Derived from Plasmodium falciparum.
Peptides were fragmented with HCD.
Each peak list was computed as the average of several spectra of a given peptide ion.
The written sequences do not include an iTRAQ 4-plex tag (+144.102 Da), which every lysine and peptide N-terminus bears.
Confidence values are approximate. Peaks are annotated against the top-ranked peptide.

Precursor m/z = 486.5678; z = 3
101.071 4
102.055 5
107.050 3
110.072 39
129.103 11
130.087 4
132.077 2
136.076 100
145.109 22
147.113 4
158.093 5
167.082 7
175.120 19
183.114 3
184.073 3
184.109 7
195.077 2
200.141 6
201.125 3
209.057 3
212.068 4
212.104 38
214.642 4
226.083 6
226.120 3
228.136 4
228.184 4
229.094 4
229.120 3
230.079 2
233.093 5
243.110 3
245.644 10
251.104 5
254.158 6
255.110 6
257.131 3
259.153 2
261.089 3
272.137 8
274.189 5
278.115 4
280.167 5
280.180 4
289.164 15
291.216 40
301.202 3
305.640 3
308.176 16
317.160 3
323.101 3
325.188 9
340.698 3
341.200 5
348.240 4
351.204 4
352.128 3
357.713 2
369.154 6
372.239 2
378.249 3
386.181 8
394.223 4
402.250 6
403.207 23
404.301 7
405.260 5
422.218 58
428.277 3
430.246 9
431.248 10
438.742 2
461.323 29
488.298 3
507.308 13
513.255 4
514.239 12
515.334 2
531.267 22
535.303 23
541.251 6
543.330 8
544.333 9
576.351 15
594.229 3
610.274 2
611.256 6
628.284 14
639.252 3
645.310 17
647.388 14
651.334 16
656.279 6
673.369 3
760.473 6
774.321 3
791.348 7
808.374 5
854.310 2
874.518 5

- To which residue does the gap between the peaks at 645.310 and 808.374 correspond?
  The spacing comes out at 163.064. That corresponds to tyrosine (Y), residue mass 163.063.

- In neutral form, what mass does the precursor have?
  With 1.00728 as the proton mass, (m/z − 1.00728) × 3 = 1456.682 Da.

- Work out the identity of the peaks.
  175.120 = y1 +R, 289.164 = y2 +N, 403.207 = y3 +N, 531.267 = y4 +Q, 645.310 = y5 +N, 808.374 = y6 +Y, 308.176 = b1 +Y, 422.218 = b2 +N, 535.303 = b3 +I, 158.093 = y1-NH3, 272.137 = y2-NH3, 386.181 = y3-NH3, 513.255 = y4-H2O, 514.239 = y4-NH3, 628.284 = y5-NH3, 791.348 = y6-NH3, 280.180 = a1, 394.223 = a2, 507.308 = a3, 200.141 = int NI-CO, 201.125 = int ID-CO, 228.136 = int NI, 229.094 = int NN, 229.120 = int ID, 243.110 = int NQ, 278.115 = int YN, 101.071 = Imm-Q, 136.076 = Imm-Y, 145.109 = cleaved tag

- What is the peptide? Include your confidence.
  YNIDYNQNNR [high, 99%]

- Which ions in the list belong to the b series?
  b1, b2 and b3.

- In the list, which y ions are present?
  y1, y2, y3, y4, y5 and y6.

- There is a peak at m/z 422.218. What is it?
  What appears at m/z 422.218 is b2, namely the first 2 residues (YN), charge 1+.